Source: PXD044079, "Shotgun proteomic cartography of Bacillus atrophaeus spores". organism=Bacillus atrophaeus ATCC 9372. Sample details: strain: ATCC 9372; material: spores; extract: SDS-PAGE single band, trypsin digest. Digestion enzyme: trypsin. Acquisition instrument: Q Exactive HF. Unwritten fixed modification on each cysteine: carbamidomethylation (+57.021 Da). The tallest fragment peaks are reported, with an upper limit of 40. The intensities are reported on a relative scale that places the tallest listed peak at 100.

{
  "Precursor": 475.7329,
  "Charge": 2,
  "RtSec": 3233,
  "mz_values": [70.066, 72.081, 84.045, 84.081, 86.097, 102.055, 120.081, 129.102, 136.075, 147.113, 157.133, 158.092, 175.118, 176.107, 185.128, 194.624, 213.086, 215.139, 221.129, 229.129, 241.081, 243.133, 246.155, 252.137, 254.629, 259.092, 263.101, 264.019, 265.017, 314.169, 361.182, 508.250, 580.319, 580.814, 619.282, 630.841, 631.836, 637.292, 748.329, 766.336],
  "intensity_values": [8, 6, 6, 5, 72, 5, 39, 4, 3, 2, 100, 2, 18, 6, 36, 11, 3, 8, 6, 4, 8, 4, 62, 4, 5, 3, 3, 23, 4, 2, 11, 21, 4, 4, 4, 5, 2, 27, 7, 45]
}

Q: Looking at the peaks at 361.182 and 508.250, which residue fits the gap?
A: Between the peaks lies a gap of 147.068, matching phenylalanine (F), for which the residue mass is 147.068.

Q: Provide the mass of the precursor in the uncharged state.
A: 949.451 Da, where the mass equals 2 times (m/z − 1.00728).

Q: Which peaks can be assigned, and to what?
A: 84.05 Imm-E-H2O, 86.10 Imm-L/I, 102.06 Imm-E, 120.08 Imm-F, 157.13 a2, 158.09 y1-NH3, 175.12 y1, 185.13 b2, 215.14 int LE-CO, 229.13 y2-NH3, 241.08 int EE-H2O, 243.13 int LE, 246.16 y2, 254.63 y4++, 259.09 int EE, 263.10 int FD, 314.17 b3, 361.18 y3, 508.25 y4, 619.28 y5-H2O, 637.29 y5, 748.33 y6-H2O, 766.34 y6

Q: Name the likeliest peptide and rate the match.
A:
* ALEEFDAR	99%